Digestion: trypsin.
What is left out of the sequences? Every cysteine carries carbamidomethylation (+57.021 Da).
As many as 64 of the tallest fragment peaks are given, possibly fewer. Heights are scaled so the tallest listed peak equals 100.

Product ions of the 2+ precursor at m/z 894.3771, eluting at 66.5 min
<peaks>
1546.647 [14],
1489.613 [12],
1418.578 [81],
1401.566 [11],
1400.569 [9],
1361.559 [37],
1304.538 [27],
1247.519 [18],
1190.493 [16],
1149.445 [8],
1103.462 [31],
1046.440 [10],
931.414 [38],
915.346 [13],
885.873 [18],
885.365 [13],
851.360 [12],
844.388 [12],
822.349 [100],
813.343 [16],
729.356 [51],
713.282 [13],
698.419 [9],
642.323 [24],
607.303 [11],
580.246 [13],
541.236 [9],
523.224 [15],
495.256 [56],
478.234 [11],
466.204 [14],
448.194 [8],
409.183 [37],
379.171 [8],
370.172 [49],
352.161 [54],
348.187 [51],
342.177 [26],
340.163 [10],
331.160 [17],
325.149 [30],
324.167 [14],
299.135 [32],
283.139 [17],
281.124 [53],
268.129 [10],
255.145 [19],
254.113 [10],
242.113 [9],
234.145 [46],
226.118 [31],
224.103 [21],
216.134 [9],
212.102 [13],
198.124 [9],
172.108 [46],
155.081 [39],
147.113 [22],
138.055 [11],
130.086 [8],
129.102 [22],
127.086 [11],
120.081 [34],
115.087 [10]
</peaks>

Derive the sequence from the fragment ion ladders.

Precursor neutral mass is 1786.740 Da (m/z 894.3771, charge state 2+).

y series, C-terminal end first, starting from the mass of water plus a proton (19.018):
y1 147.113: +128.095 = K
y2 234.145: +87.032 = S
y3 348.187: +114.042 = N
y4 495.256: +147.069 = F
y5 642.323: +147.067 = F
y6 729.356: +87.033 = S
y7 844.388: +115.032 = D
y8 931.414: +87.026 = S
y9 1046.440: +115.026 = D
y10 1103.462: +57.022 = G
y11 1190.493: +87.031 = S
y12 1247.519: +57.026 = G
y13 1304.538: +57.019 = G
y14 1361.559: +57.021 = G
y15 1418.578: +57.019 = G
y16 1489.613: +71.035 = A
y17 1546.647: +57.034 = G
End of the y ladder to MH+: 241.10 = a gap that this step does not resolve

b ladder from the N-terminus, baseline proton = 1.007:
b? 242.113: +241.106 = a gap that this step does not resolve
b? 299.135: +57.022 = G
b? 370.172: +71.037 = A
b? 541.236: +171.064 = a gap that could be G + N

Sequence with mass gaps: <241.106>GAGGGGSGDSDSFFNSK.

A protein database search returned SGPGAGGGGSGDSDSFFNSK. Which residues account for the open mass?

Gap 241.106 -> SGP (241.106)
Peptide mass: 1786.739 Da (calculated).

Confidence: 0.99
Peak labels: 147.113 y1+ +K, 234.145 y2+ +S, 348.187 y3+ +N, 495.256 y4+ +F, 642.323 y5+ +F, 729.356 y6+ +S, 844.388 y7+ +D, 931.414 y8+ +S, 1046.440 y9+ +D, 1103.462 y10+ +G, 1190.493 y11+ +S, 1247.519 y12+ +G, 1304.538 y13+ +G, 1361.559 y14+ +G, 1418.578 y15+ +G, 1489.613 y16+ +A, 1546.647 y17+ +G, 822.349 y18++ +P, 242.113 b3+ +SGP, 299.135 b4+ +G, 370.172 b5+ +A, 541.236 b8+ +GGG, 129.102 y1-H2O+, 130.086 y1-NH3+, 216.134 y2-H2O+, 331.160 y3-NH3+, 478.234 y4-NH3+, 1400.569 y15-H2O+, 1401.566 y15-NH3+, 813.343 y18-H2O++, 224.103 b3-H2O+, 281.124 b4-H2O+, 352.161 b5-H2O+, 409.183 b6-H2O+, 466.204 b7-H2O+, 523.224 b8-H2O+, 580.246 b9-H2O+, 342.177 a5+, 885.365 parent-H2O++, 127.086 int(GP-CO), 155.081 int(GP), 212.102 int(GPG), 226.118 int(PGA), 283.139 int(GPGA), 340.163 int(PGAGG), 120.081 imm. F, 885.873 parent-H2O++ isotope